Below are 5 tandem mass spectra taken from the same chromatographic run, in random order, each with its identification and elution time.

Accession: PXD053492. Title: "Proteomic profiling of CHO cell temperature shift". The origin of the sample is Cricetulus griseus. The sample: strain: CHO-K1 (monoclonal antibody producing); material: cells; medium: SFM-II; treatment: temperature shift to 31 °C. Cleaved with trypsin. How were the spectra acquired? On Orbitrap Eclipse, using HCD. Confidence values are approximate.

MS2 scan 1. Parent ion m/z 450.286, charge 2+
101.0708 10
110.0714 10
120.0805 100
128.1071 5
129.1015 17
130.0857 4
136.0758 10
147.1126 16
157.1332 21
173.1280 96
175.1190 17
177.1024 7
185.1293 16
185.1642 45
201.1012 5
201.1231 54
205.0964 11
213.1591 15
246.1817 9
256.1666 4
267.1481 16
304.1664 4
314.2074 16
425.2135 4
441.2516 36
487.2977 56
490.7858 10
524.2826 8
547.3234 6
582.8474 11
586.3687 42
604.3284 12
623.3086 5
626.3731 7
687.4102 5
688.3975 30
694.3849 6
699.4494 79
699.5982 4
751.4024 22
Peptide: TVLVGGVVR
Confidence in the match: confident, 98%
What each peak is: y1 (175.1190) | y5 (487.2977) | y6 (586.3687) | y7 (699.4494) | b2 (201.1231) | b3 (314.2074) | a2 (173.1280) | int. VL-28 (185.1642) | int. VL (213.1591) | int. GVV (256.1666)
Elution time: 55.8 minutes

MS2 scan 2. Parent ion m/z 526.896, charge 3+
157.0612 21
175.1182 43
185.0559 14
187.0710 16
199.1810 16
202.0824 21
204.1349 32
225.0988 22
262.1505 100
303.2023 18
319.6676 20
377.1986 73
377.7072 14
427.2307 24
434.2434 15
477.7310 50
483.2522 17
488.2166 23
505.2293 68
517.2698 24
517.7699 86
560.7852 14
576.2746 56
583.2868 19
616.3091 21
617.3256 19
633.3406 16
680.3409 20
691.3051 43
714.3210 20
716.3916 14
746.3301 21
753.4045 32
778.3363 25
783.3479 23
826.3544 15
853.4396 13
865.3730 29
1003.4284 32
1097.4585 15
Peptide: SGISHTMSSDAQDSR
Confidence in the match: confident, 99%
What each peak is: y1 (175.1182) | y2 (262.1505) | y4 (505.2293) | y5 (576.2746) | y6 (691.3051) | y7 (778.3363) | y8 (865.3730) | y10 (1097.4585) | y14(2+) (746.3301) | b6 (583.2868) | b7 (714.3210) | b10 (1003.4284) | y4-17 (488.2166) | b8-18 (783.3479) | int. DA (187.0710) | int. SH (225.0988)
Elution time: 24.9 minutes

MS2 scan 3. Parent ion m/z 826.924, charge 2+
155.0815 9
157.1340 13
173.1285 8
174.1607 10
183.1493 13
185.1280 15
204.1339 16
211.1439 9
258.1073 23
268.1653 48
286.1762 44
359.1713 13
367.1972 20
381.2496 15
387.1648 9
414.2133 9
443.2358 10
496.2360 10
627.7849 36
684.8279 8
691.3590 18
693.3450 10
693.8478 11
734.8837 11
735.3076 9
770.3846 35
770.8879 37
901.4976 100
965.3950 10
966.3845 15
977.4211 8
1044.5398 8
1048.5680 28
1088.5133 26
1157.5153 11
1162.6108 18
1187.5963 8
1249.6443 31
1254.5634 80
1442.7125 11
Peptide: LPGPTVSASYALEYGK
Confidence in the match: confident, 99%
What each peak is: y2 (204.1339) | y3 (367.1972) | y4 (496.2360) | y10 (1088.5133) | y11 (1187.5963) | y13(2+) (693.3450) | y14 (1442.7125) | y15(2+) (770.3846) | b2 (211.1439) | b3 (268.1653) | b11 (1044.5398) | y13-17(2+) (684.8279) | a2 (183.1493) | y13(2+) 13C (693.8478) | y15(2+) 13C (770.8879)
Likely co-fragmented peptide: EGAFSNFPISQETVK [z=2] - b3 (258.1073) | y6 (691.3590) | y8 (901.4976) | y9 (1048.5680) | y10 (1162.6108) | y11 (1249.6443)
Elution time: 84.4 minutes

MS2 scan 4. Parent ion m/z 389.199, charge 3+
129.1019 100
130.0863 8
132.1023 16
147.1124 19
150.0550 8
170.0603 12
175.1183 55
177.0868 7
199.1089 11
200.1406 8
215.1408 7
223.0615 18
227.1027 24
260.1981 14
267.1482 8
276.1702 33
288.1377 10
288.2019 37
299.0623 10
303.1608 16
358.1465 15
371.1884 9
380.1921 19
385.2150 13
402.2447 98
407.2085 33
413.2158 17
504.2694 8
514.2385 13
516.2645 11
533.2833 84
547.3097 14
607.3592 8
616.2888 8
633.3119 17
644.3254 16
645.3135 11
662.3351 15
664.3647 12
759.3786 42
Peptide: FKMPEMNIR
Confidence in the match: confident, 98%
What each peak is: y1 (175.1183) | y2 (288.2019) | y3 (402.2447) | y4 (533.2833) | y4(2+) (267.1482) | y5 (662.3351) | y6 (759.3786) | y6(2+) (380.1921) | b2 (276.1702) | b3 (407.2085) | b4 (504.2694) | b5 (633.3119) | y3-17 (385.2150) | y4-17 (516.2645) | y5-18 (644.3254) | y6-18(2+) (371.1884) | b5-17 (616.2888) | int. PE-28 (199.1089) | int. PE (227.1027)
Elution time: 66.6 minutes

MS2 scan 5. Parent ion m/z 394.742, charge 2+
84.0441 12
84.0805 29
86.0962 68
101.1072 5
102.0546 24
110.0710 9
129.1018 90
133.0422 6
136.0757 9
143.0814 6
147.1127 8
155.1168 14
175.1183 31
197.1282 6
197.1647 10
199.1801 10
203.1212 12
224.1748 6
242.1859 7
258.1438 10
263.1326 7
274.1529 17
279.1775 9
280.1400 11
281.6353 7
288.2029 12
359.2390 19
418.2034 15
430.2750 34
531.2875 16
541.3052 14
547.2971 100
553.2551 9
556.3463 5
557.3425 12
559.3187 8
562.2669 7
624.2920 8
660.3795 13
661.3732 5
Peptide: KVMAAIR
Confidence in the match: confident, 98%
What each peak is: y1 (175.1183) | y2 (288.2029) | y3 (359.2390) | y4 (430.2750) | y6 (660.3795) | a1 (101.1072) | immonium K-17 (84.0805) | immonium L/I (86.0962)
Elution time: 37.9 minutes